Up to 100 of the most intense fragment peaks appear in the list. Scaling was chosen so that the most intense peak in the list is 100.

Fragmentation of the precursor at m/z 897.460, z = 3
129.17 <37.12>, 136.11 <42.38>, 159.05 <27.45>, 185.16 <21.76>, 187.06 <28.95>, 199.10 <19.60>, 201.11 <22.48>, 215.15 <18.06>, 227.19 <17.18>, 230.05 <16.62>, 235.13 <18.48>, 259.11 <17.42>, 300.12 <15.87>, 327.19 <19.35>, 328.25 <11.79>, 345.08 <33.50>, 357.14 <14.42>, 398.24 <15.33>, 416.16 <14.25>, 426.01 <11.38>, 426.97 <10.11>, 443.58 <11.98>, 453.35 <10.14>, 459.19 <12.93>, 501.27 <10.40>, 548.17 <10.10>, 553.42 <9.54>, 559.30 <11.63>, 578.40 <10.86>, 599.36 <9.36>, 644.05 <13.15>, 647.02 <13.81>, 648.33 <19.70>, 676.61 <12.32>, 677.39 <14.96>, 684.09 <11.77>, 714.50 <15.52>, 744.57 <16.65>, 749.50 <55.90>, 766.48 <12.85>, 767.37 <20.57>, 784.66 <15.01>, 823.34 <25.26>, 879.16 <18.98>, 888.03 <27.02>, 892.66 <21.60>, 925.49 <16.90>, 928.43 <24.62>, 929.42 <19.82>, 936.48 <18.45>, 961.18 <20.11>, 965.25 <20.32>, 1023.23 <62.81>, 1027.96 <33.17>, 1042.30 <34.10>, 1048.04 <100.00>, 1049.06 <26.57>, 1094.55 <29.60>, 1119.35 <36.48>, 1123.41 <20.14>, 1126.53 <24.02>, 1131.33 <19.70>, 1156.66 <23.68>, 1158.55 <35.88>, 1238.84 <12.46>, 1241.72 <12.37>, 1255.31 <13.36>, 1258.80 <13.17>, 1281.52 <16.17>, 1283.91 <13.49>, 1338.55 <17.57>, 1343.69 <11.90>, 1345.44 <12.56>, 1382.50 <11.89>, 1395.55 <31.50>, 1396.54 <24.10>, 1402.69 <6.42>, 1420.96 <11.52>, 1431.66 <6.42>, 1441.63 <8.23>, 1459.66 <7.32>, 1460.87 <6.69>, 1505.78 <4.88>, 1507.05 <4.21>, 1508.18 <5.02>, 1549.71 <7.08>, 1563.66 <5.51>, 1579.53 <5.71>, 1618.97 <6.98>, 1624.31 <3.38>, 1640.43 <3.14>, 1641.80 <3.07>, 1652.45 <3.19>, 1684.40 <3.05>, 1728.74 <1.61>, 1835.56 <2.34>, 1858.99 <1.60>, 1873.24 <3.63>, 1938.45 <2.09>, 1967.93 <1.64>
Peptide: TIDDPRFSIIHGPFSALGEYVAER (90%)
Modifications: none; Elemental formula: C122H184N32O37; Bonds covered: 11 of 23; Observed mass: 2689.358 Da; Residues whose order the peaks leave open: T1-I2, P5-H11, S15-A16, Y20-E23
Labelled peaks: Imm-Y at 136.11; a2+ at 187.06; b2+ at 215.15; y3-H2O+ at 357.14; b11++ at 648.33; b12++ at 676.61; y20+++ at 749.50; y6+ at 766.48; y7+ at 823.34; b17-H2O++ at 925.49; y8+ at 936.48; b19++ at 1027.96; y10+ at 1094.55; y20++ at 1123.41; b10+ or b21++ at 1158.55; y22++ at 1238.84; y11+ at 1241.72; b23++ at 1258.80; y12+ at 1338.55; y13+ at 1395.55; y13+ isotope at 1396.54; b13-H2O+ at 1431.66

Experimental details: The digestion used trypsin. The peptide ions were fragmented by HCD; the mass spectrometer was Orbitrap Fusion. Low-resolution MS/MS; allow 0.5 m/z on fragment masses.